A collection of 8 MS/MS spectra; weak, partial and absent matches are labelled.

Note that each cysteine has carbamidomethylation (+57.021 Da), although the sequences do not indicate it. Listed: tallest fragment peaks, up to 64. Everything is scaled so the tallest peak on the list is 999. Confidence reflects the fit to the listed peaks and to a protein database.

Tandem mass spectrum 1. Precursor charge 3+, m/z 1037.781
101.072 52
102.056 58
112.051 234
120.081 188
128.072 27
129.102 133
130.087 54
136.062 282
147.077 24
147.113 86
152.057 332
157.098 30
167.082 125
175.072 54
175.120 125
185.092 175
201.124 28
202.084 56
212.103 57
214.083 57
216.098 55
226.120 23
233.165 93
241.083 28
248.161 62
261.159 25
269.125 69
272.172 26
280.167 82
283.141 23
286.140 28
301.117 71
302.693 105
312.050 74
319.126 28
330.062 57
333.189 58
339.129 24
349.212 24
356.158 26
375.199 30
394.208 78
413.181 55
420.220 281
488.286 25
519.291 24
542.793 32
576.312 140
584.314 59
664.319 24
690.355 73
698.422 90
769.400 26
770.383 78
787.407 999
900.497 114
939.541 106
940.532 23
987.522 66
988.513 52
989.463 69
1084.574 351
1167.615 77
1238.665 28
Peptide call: SSGSPSNNQNSNGQSQSNAT(+79.97)PSLPNGVSGTR [85%]
Species: Neurospora crassa
Order not shown by the fragments: G3-S4, P5-T20, G29-T30
Marked peaks:
101.072 52 immonium Q
102.056 58 unknown
112.051 234 unknown
120.081 188 unknown
128.072 27 unknown
129.102 133 internal GV-CO
130.087 54 unknown
136.062 282 unknown
147.077 24 a_2
147.113 86 unknown
152.057 332 unknown
157.098 30 internal GV
167.082 125 internal SP-H2O
175.072 54 b_2
175.120 125 y_1
185.092 175 internal SP
201.124 28 internal SL
202.084 56 internal SN
212.103 57 internal PN
214.083 57 b_3-H2O
216.098 55 internal QS
226.120 23 unknown
233.165 93 unknown
241.083 28 unknown
248.161 62 unknown
261.159 25 unknown
269.125 69 internal PNG
272.172 26 unknown
280.167 82 unknown
283.141 23 unknown
286.140 28 unknown
301.117 71 b_4-H2O
302.693 105 unknown
312.050 74 unknown
319.126 28 b_4
330.062 57 unknown
333.189 58 y_3
339.129 24 unknown
349.212 24 unknown
356.158 26 unknown
375.199 30 unknown
394.208 78 y_8(2+)
413.181 55 internal PSNN
420.220 281 y_4
488.286 25 unknown
519.291 24 y_5
542.793 32 y_11(2+)
576.312 140 y_6
584.314 59 y_12-H3PO4(2+)
664.319 24 unknown
690.355 73 y_7
698.422 90 unknown
769.400 26 y_8-H2O
770.383 78 y_8-NH3
787.407 999 y_8
900.497 114 y_9
939.541 106 unknown
940.532 23 unknown
987.522 66 y_10
988.513 52 unknown
989.463 69 unknown
1084.574 351 y_11
1167.615 77 y_12-H3PO4
1238.665 28 unknown

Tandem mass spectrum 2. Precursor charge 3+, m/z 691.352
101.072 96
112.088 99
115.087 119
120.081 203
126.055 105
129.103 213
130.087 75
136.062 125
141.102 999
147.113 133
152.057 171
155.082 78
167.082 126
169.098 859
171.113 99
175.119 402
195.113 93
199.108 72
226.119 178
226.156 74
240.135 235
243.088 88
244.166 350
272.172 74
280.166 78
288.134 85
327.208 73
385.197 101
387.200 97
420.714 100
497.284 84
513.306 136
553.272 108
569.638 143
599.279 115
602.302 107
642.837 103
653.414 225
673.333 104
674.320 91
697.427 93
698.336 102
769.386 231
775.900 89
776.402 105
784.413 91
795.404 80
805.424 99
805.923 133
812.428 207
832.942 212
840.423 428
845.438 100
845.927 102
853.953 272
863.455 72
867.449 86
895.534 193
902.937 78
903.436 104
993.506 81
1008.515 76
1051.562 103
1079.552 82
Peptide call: RPSEEVAAPAAPTAIVS(+79.97)PTK [80%]
Marked peaks:
101.072 96 unknown
112.088 99 immonium R-NH3
115.087 119 unknown
120.081 203 unknown
126.055 105 unknown
129.103 213 y_1-H2O
130.087 75 y_1-NH3
136.062 125 unknown
141.102 999 unknown
147.113 133 y_1
152.057 171 unknown
155.082 78 unknown
167.082 126 unknown
169.098 859 unknown
171.113 99 unknown
175.119 402 unknown
195.113 93 unknown
199.108 72 unknown
226.119 178 unknown
226.156 74 unknown
240.135 235 internal AAP
243.088 88 unknown
244.166 350 unknown
272.172 74 unknown
280.166 78 unknown
288.134 85 unknown
327.208 73 unknown
385.197 101 b_7(2+)
387.200 97 unknown
420.714 100 b_8(2+)
497.284 84 unknown
513.306 136 y_5-H3PO4
553.272 108 unknown
569.638 143 unknown
599.279 115 b_5
602.302 107 unknown
642.837 103 unknown
653.414 225 unknown
673.333 104 unknown
674.320 91 unknown
697.427 93 y_7-H3PO4
698.336 102 unknown
769.386 231 b_7
775.900 89 unknown
776.402 105 unknown
784.413 91 unknown
795.404 80 y_7
805.424 99 unknown
805.923 133 unknown
812.428 207 a_8
832.942 212 unknown
840.423 428 b_8
845.438 100 unknown
845.927 102 unknown
853.953 272 unknown
863.455 72 unknown
867.449 86 unknown
895.534 193 y_9-H3PO4
902.937 78 unknown
903.436 104 unknown
993.506 81 y_9
1008.515 76 b_10
1051.562 103 a_11
1079.552 82 b_11

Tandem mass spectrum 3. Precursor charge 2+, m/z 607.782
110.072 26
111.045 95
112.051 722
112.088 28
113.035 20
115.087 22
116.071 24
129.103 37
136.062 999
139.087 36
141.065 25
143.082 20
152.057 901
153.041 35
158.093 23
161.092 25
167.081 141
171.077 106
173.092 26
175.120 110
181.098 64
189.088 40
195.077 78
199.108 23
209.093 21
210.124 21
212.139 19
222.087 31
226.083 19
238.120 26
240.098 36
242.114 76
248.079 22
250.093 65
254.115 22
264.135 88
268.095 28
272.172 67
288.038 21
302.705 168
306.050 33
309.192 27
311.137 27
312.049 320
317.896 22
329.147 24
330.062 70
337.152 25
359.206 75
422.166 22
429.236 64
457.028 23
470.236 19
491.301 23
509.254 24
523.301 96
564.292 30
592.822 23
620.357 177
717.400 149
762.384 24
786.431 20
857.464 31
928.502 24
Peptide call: STAAS(+79.97)PPPPGPR [99%]
Species: Neurospora crassa
Order not shown by the fragments: S1-T2, A3-S5, P8-G10
Marked peaks:
110.072 26 unknown
111.045 95 unknown
112.051 722 unknown
112.088 28 immonium R-NH3
113.035 20 unknown
115.087 22 unknown
116.071 24 unknown
129.103 37 unknown
136.062 999 unknown
139.087 36 unknown
141.065 25 unknown
143.082 20 unknown
152.057 901 unknown
153.041 35 unknown
158.093 23 y_1-NH3
161.092 25 a_2
167.081 141 unknown
171.077 106 b_2-H2O
173.092 26 unknown
175.120 110 y_1
181.098 64 unknown
189.088 40 b_2
195.077 78 unknown
199.108 23 unknown
209.093 21 unknown
210.124 21 unknown
212.139 19 unknown
222.087 31 unknown
226.083 19 unknown
238.120 26 unknown
240.098 36 unknown
242.114 76 b_3-H2O
248.079 22 unknown
250.093 65 unknown
254.115 22 unknown
264.135 88 unknown
268.095 28 unknown
272.172 67 y_2
288.038 21 unknown
302.705 168 unknown
306.050 33 unknown
309.192 27 unknown
311.137 27 unknown
312.049 320 unknown
317.896 22 unknown
329.147 24 unknown
330.062 70 unknown
337.152 25 unknown
359.206 75 y_7(2+)
422.166 22 unknown
429.236 64 y_9-H3PO4(2+)
457.028 23 unknown
470.236 19 unknown
491.301 23 unknown
509.254 24 unknown
523.301 96 y_5
564.292 30 unknown
592.822 23 unknown
620.357 177 y_6
717.400 149 y_7
762.384 24 unknown
786.431 20 y_8-H3PO4
857.464 31 y_9-H3PO4
928.502 24 y_10-H3PO4

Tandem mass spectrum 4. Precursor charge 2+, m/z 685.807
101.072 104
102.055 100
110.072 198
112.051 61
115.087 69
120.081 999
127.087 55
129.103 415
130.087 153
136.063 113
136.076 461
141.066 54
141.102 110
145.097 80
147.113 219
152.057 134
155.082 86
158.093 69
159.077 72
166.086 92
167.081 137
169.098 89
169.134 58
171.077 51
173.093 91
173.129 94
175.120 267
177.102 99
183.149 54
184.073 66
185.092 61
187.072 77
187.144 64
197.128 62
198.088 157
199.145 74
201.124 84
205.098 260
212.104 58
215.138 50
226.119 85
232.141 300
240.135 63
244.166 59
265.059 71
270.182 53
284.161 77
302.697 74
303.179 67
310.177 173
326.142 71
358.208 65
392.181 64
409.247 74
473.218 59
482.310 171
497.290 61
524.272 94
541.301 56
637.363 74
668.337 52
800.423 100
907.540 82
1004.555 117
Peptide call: FGAS(+79.97)GAYLDVYK [99%]
Species: Neurospora crassa
Order not shown by the fragments: F1-G2, A3-A6
Marked peaks:
101.072 104 unknown
102.055 100 unknown
110.072 198 unknown
112.051 61 unknown
115.087 69 unknown
120.081 999 immonium F
127.087 55 unknown
129.103 415 y_1-H2O
130.087 153 y_1-NH3
136.063 113 unknown
136.076 461 immonium Y
141.066 54 unknown
141.102 110 unknown
145.097 80 unknown
147.113 219 y_1
152.057 134 unknown
155.082 86 unknown
158.093 69 unknown
159.077 72 unknown
166.086 92 unknown
167.081 137 unknown
169.098 89 unknown
169.134 58 unknown
171.077 51 unknown
173.093 91 unknown
173.129 94 unknown
175.120 267 unknown
177.102 99 a_2
183.149 54 unknown
184.073 66 unknown
185.092 61 unknown
187.072 77 unknown
187.144 64 unknown
197.128 62 unknown
198.088 157 unknown
199.145 74 unknown
201.124 84 unknown
205.098 260 b_2
212.104 58 unknown
215.138 50 unknown
226.119 85 unknown
232.141 300 unknown
240.135 63 unknown
244.166 59 unknown
265.059 71 unknown
270.182 53 unknown
284.161 77 unknown
302.697 74 unknown
303.179 67 unknown
310.177 173 y_2
326.142 71 unknown
358.208 65 unknown
392.181 64 internal YLD
409.247 74 y_3
473.218 59 b_6-H3PO4
482.310 171 unknown
497.290 61 unknown
524.272 94 y_4
541.301 56 unknown
637.363 74 y_5
668.337 52 unknown
800.423 100 y_6
907.540 82 unknown
1004.555 117 unknown

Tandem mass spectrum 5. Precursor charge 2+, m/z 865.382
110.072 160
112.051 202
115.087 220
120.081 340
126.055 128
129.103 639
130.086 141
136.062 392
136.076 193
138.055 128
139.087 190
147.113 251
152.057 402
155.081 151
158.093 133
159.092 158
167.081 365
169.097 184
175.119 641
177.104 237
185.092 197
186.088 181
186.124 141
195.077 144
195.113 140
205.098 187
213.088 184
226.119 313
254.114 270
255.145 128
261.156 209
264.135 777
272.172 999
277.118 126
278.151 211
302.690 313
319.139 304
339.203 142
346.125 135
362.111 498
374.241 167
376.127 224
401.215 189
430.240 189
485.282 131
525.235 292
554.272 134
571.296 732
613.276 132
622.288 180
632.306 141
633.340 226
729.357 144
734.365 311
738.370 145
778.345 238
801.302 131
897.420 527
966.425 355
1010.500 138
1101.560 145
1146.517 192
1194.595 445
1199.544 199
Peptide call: SSPPS(+79.97)PSIYYPQGNR [60%]; SS(+79.97)PPSPSIYYPQGNR [30%]; S(+79.97)SPPSPSIYYPQGNR [10%]
The site of the modification is ambiguous.
Species: Neurospora crassa
Marked peaks (top candidate):
110.072 160 unknown
112.051 202 unknown
115.087 220 unknown
120.081 340 unknown
126.055 128 unknown
129.103 639 unknown
130.086 141 unknown
136.062 392 unknown
136.076 193 immonium Y
138.055 128 unknown
139.087 190 unknown
147.113 251 unknown
152.057 402 unknown
155.081 151 unknown
158.093 133 y_1-NH3
159.092 158 unknown
167.081 365 unknown
169.097 184 unknown
175.119 641 y_1
177.104 237 unknown
185.092 197 unknown
186.088 181 unknown
186.124 141 unknown
195.077 144 unknown
195.113 140 unknown
205.098 187 unknown
213.088 184 unknown
226.119 313 unknown
254.114 270 b_3-H2O
255.145 128 unknown
261.156 209 unknown
264.135 777 unknown
272.172 999 unknown
277.118 126 unknown
278.151 211 unknown
302.690 313 unknown
319.139 304 unknown
339.203 142 unknown
346.125 135 unknown
362.111 498 internal PPS(+79.97)
374.241 167 unknown
376.127 224 unknown
401.215 189 unknown
430.240 189 unknown
485.282 131 unknown
525.235 292 unknown
554.272 134 y_5-NH3
571.296 732 y_5
613.276 132 unknown
622.288 180 b_7-H3PO4
632.306 141 y_11-H3PO4(2+)
633.340 226 unknown
729.357 144 y_13-H3PO4(2+)
734.365 311 y_6
738.370 145 unknown
778.345 238 y_13(2+)
801.302 131 unknown
897.420 527 y_7
966.425 355 unknown
1010.500 138 y_8
1101.560 145 unknown
1146.517 192 unknown
1194.595 445 y_10
1199.544 199 unknown

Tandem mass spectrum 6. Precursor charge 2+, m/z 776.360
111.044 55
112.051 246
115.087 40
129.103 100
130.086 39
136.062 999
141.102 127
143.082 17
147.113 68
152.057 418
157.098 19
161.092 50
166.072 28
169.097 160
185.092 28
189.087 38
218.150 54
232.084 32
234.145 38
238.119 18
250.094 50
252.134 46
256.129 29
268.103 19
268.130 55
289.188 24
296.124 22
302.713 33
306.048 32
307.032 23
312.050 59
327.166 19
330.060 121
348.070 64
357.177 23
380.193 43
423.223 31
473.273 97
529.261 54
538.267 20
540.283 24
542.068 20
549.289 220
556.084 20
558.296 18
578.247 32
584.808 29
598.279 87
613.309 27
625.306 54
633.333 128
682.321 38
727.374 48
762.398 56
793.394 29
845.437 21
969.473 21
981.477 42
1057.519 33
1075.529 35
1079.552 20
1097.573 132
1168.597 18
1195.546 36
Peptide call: TSPAPSSGRAS(+79.97)PSAAK [65%]; TSPAPS(+79.97)SGRASPSAAK [15%]; TSPAPSS(+79.97)GRASPSAAK [10%]
The site of the modification is ambiguous.
Species: Neurospora crassa
Marked peaks (top candidate):
111.044 55 unknown
112.051 246 unknown
115.087 40 unknown
129.103 100 y_1-H2O
130.086 39 y_1-NH3
136.062 999 unknown
141.102 127 unknown
143.082 17 unknown
147.113 68 y_1
152.057 418 unknown
157.098 19 unknown
161.092 50 a_2
166.072 28 unknown
169.097 160 unknown
185.092 28 unknown
189.087 38 b_2
218.150 54 y_2
232.084 32 unknown
234.145 38 unknown
238.119 18 internal SPA-H2O
250.094 50 unknown
252.134 46 unknown
256.129 29 internal SPA
268.103 19 unknown
268.130 55 b_3-H2O
289.188 24 y_3
296.124 22 unknown
302.713 33 unknown
306.048 32 unknown
307.032 23 unknown
312.050 59 unknown
327.166 19 internal PSAA
330.060 121 unknown
348.070 64 unknown
357.177 23 b_4
380.193 43 unknown
423.223 31 unknown
473.273 97 y_5
529.261 54 unknown
538.267 20 unknown
540.283 24 unknown
542.068 20 unknown
549.289 220 y_12-H3PO4(2+)
556.084 20 unknown
558.296 18 unknown
578.247 32 unknown
584.808 29 y_13-H3PO4(2+)
598.279 87 y_12(2+)
613.309 27 unknown
625.306 54 unknown
633.333 128 y_14-H3PO4(2+)
682.321 38 y_14(2+)
727.374 48 p-H3PO4(2+)
762.398 56 unknown
793.394 29 unknown
845.437 21 unknown
969.473 21 unknown
981.477 42 b_11-H3PO4
1057.519 33 unknown
1075.529 35 unknown
1079.552 20 unknown
1097.573 132 y_12-H3PO4
1168.597 18 y_13-H3PO4
1195.546 36 y_12

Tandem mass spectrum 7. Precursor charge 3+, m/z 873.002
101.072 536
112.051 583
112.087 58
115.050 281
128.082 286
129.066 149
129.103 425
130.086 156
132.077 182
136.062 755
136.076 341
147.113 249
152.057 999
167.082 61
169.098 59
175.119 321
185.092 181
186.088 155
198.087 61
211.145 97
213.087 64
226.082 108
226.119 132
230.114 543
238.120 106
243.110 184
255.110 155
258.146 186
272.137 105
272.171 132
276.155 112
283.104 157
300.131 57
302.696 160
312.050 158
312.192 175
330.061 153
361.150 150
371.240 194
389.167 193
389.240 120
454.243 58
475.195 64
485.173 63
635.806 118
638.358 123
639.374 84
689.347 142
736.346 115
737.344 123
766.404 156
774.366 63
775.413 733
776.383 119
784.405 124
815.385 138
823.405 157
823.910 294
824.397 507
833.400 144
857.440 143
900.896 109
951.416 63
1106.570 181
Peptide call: GGQGGYTSDMQS(+79.97)PGRSS(+79.97)DAGGDLEK [35%]; GGQGGYTSDMQS(+79.97)PGRS(+79.97)SDAGGDLEK [30%]
The site of the modification is ambiguous.
Marked peaks (top candidate):
101.072 536 immonium Q
112.051 583 unknown
112.087 58 immonium R-NH3
115.050 281 b_2
128.082 286 unknown
129.066 149 unknown
129.103 425 y_1-H2O
130.086 156 y_1-NH3
132.077 182 unknown
136.062 755 unknown
136.076 341 immonium Y
147.113 249 y_1
152.057 999 unknown
167.082 61 unknown
169.098 59 unknown
175.119 321 unknown
185.092 181 unknown
186.088 155 unknown
198.087 61 unknown
211.145 97 unknown
213.087 64 unknown
226.082 108 b_3-NH3
226.119 132 unknown
230.114 543 unknown
238.120 106 unknown
243.110 184 b_3
255.110 155 unknown
258.146 186 y_2-H2O
272.137 105 a_4
272.171 132 unknown
276.155 112 y_2
283.104 157 b_4-NH3
300.131 57 b_4
302.696 160 unknown
312.050 158 unknown
312.192 175 unknown
330.061 153 unknown
361.150 150 unknown
371.240 194 unknown
389.167 193 unknown
389.240 120 y_3
454.243 58 unknown
475.195 64 unknown
485.173 63 unknown
635.806 118 y_13-H3PO4(2+)
638.358 123 unknown
639.374 84 unknown
689.347 142 y_7
736.346 115 unknown
737.344 123 unknown
766.404 156 unknown
774.366 63 unknown
775.413 733 unknown
776.383 119 unknown
784.405 124 unknown
815.385 138 unknown
823.405 157 unknown
823.910 294 unknown
824.397 507 unknown
833.400 144 unknown
857.440 143 unknown
900.896 109 unknown
951.416 63 unknown
1106.570 181 unknown

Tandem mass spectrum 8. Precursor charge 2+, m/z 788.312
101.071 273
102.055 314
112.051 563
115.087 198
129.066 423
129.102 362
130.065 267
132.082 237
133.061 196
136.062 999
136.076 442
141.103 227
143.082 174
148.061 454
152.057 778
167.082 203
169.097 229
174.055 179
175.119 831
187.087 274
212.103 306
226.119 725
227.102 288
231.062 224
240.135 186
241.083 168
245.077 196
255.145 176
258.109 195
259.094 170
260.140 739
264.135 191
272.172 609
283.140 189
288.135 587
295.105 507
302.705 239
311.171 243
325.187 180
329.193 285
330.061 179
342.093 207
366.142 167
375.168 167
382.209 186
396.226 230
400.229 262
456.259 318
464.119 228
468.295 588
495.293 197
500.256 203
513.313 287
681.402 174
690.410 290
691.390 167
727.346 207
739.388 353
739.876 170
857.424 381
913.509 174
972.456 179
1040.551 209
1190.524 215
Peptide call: TWSMSSAS(+79.97)SAGGNPR [45%]; TWSMSSASS(+79.97)AGGNPR [20%]; TWSMS(+79.97)SASSAGGNPR [15%]; TWSMSS(+79.97)ASSAGGNPR [5%]
The site of the modification is ambiguous.
Species: Neurospora crassa
Marked peaks (top candidate):
101.071 273 unknown
102.055 314 unknown
112.051 563 unknown
115.087 198 unknown
129.066 423 unknown
129.102 362 unknown
130.065 267 unknown
132.082 237 unknown
133.061 196 unknown
136.062 999 unknown
136.076 442 unknown
141.103 227 unknown
143.082 174 unknown
148.061 454 unknown
152.057 778 unknown
167.082 203 unknown
169.097 229 unknown
174.055 179 unknown
175.119 831 y_1
187.087 274 unknown
212.103 306 unknown
226.119 725 unknown
227.102 288 unknown
231.062 224 unknown
240.135 186 unknown
241.083 168 unknown
245.077 196 unknown
255.145 176 y_2-NH3
258.109 195 unknown
259.094 170 unknown
260.140 739 a_2
264.135 191 unknown
272.172 609 y_2
283.140 189 unknown
288.135 587 b_2
295.105 507 unknown
302.705 239 unknown
311.171 243 unknown
325.187 180 unknown
329.193 285 unknown
330.061 179 unknown
342.093 207 unknown
366.142 167 unknown
375.168 167 b_3
382.209 186 unknown
396.226 230 unknown
400.229 262 unknown
456.259 318 unknown
464.119 228 unknown
468.295 588 unknown
495.293 197 unknown
500.256 203 y_5
513.313 287 unknown
681.402 174 unknown
690.410 290 unknown
691.390 167 unknown
727.346 207 y_8-H3PO4
739.388 353 unknown
739.876 170 unknown
857.424 381 unknown
913.509 174 unknown
972.456 179 y_11-H3PO4
1040.551 209 unknown
1190.524 215 y_13-H3PO4

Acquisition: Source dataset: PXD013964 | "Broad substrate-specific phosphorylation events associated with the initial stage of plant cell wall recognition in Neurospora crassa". This one is from Neurospora crassa. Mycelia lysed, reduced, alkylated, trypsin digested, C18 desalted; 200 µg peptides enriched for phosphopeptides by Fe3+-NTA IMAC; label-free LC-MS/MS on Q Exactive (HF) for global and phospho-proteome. Digested with trypsin.